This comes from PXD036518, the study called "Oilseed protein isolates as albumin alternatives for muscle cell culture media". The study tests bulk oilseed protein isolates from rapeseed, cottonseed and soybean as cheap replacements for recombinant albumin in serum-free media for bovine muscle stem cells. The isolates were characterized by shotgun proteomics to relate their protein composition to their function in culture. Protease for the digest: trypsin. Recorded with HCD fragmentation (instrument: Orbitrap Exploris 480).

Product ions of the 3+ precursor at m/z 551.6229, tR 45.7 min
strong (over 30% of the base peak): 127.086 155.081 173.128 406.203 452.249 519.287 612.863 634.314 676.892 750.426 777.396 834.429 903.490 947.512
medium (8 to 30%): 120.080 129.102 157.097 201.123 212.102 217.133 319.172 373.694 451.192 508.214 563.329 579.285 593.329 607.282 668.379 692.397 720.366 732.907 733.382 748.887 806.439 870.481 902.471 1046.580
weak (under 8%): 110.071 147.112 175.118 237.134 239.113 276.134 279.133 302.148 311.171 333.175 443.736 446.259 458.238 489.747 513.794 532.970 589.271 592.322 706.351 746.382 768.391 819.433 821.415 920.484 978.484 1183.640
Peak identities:
| m/z | ion |
|---|---|
| 175.118 | y1 |
| 319.172 | y3 |
| 406.203 | y4 |
| 519.287 | y5 |
| 634.314 | y6 |
| 733.382 | y7 |
| 834.429 | y8 |
| 947.512 | y9 |
| 1046.580 | y10 |
| 1183.640 | y11 |
| 592.322 | y11++ |
| 748.887 | y14++ |
| 777.396 | y15++ |
| 157.097 | b2 |
| 607.282 | b6 |
| 706.351 | b7 |
| 819.433 | b8 |
| 920.484 | b9 |
| 302.148 | y3-NH3 |
| 768.391 | y15-H2O++ |
| 589.271 | b6-H2O |
| 902.471 | b9-H2O |
| 129.102 | a2 |
| 579.285 | a6 |
| 451.192 | int. PDTH |
| 110.071 | imm. H |
Potential peptides: {"VGPDTHVLTVDLSSGR": "99%"}
Formula: C70H117N21O25 | Share of listed intensity explained: 38% | Bonds covered: 12 of 15 | Protein: Amine oxidase (DARMORV10_A02P25750.1, A0A816X1Y0) | Residues: 148-163 | Organism: Brassica napus | Precursor neutral mass: 1651.847 Da | Order not shown by the fragments: P3-T5, S14-G15